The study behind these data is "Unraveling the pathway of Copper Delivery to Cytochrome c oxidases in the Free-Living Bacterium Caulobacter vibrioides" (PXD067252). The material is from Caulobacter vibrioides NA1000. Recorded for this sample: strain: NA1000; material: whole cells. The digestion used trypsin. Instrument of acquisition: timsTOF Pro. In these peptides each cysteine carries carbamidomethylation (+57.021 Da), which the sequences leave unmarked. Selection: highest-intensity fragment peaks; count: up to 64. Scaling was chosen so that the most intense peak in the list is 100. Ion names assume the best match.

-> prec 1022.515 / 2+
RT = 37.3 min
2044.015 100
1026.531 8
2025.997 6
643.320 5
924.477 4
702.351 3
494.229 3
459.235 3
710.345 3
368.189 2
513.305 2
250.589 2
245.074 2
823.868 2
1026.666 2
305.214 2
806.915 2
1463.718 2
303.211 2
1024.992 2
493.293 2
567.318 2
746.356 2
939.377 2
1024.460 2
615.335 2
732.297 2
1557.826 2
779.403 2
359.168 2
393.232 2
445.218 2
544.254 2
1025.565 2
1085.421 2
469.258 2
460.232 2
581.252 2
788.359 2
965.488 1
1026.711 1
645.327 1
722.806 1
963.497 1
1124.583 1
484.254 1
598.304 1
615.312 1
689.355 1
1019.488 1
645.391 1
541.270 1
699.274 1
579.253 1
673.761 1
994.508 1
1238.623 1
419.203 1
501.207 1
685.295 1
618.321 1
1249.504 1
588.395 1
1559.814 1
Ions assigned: 303.211 [y2], 710.345 [y5], 924.477 [y7], 1124.583 [y9], 1238.623 [y10], 779.403 [y13 2+], 965.488 [y17 2+], 544.254 [b7], 643.320 [b8], 1019.488 [b11], 1463.718 [b15], 2044.015 [precursor]
Putative IDs:
- GGLGMAGVYNVTTLEYDKR (prob. 0.90)
Modified residues: none | Molecular formula: C89H142N24O29S | Matched intensity: 55% | Bonds covered: 11 of 18 | Protein: Ubiquinol oxidase subunit 2 (qoxA, A0A0H3C994) | Protein positions: 309-327